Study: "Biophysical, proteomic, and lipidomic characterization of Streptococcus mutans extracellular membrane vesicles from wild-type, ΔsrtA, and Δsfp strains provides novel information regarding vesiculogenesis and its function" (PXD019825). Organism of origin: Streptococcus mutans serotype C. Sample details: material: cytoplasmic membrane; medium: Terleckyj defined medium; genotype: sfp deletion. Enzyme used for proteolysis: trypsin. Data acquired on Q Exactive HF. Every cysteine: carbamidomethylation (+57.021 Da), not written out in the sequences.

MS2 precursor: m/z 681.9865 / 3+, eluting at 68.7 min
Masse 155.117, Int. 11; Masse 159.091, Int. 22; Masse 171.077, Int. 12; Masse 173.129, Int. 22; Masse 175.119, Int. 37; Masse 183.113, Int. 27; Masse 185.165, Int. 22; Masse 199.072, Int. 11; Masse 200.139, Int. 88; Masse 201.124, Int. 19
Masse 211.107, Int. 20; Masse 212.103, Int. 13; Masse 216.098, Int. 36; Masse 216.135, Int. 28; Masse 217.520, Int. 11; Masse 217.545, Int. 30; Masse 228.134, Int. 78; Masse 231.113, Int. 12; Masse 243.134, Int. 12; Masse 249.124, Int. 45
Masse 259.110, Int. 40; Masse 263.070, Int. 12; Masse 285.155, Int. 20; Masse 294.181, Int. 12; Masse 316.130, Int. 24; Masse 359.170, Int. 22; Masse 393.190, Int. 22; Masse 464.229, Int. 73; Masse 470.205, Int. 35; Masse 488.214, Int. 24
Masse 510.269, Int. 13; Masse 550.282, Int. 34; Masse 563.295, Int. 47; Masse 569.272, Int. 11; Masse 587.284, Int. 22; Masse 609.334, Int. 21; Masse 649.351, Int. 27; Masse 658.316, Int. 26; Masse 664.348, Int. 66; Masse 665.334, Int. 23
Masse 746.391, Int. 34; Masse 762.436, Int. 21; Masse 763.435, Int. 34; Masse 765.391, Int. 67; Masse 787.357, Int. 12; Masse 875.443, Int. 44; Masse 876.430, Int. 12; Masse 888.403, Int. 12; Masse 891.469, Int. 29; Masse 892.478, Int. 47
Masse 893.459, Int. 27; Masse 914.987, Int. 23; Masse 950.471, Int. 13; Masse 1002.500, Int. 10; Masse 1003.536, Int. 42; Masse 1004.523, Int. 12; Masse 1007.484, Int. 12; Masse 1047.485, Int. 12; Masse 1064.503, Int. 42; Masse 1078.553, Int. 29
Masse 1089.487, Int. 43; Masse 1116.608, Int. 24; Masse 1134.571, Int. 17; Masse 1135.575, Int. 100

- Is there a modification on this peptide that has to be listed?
  Yes: oxidation on M9.

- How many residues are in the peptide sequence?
  20 residues long.

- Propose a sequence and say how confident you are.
  EFGATVIDM[Oxidation]GGGQTTVASMR 99%

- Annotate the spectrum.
  175.119 y1 | 249.124 a2 | 259.110 b2-H2O | 316.130 b3-H2O | 393.190 y3 | 464.229 y4 | 488.214 b5-H2O | 563.295 y5 | 587.284 b6-H2O | 664.348 y6 | 765.391 y7 | 875.443 y8-H2O | 876.430 y8-NH3 | 893.459 y8 | 950.471 y9 | 1007.484 y10 | 1047.485 y11-NH3 | 1064.503 y11
Further peaks fit a co-eluting peptide: NLGWEIVSTGGTK [z=2] - 228.134 b2 | 285.155 b3 | 550.282 y6 | 649.351 y7 | 762.436 y8 | 1134.571 y11